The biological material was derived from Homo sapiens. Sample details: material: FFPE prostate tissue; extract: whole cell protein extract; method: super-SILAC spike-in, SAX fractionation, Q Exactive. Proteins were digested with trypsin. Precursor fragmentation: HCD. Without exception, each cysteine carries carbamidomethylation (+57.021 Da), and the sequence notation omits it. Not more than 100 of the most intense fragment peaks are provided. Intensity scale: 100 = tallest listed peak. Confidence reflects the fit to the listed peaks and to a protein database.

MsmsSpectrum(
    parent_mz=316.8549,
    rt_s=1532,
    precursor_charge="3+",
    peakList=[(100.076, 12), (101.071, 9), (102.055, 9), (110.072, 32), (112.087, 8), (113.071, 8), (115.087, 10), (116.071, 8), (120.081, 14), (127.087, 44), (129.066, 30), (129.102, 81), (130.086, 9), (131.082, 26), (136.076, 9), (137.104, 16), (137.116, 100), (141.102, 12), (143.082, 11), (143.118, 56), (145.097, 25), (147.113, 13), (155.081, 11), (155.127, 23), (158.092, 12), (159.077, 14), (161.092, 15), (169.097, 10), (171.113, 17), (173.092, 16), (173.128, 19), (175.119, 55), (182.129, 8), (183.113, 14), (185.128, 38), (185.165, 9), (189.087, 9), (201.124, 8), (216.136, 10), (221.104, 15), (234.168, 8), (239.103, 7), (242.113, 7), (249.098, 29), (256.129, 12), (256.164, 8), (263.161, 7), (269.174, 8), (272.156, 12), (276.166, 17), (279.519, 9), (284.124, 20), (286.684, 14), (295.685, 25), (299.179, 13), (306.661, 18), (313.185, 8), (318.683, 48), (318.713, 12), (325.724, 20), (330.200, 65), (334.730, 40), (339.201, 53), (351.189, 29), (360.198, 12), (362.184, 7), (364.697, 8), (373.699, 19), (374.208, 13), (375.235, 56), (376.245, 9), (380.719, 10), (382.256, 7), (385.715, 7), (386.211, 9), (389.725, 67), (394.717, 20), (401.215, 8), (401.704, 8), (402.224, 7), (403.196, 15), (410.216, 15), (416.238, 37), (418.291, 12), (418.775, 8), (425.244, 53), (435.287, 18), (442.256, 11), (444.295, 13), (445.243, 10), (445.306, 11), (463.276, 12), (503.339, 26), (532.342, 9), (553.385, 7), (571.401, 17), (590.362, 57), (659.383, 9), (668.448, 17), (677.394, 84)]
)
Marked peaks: y1 +R 175.119, y2 +T 276.166, y3 +V 375.235, y5 +SK 590.362, y5²⁺ 295.685, y6 +S 677.394, y6²⁺ 339.201, y7²⁺ +T 389.725, y8²⁺ +A 425.244, b2 +VA 171.113, y1-NH3 158.092, y6-H2O 659.383, y7-H2O²⁺ 380.719, y8-H2O²⁺ 416.238, a2 143.118, imm. R-NH3 112.087
Shortlist: {"VATSSKVTR": "high, 99%"}
Mods: none
Chemical formula: C39H73N13O14
Error: +3.0 ppm
Matched intensity: 30%
Backbone bonds with an ion: 7 of 8
Source protein: Coiled-coil domain-containing protein 124 (CCDC124, Q96CT7)
Location: 89-97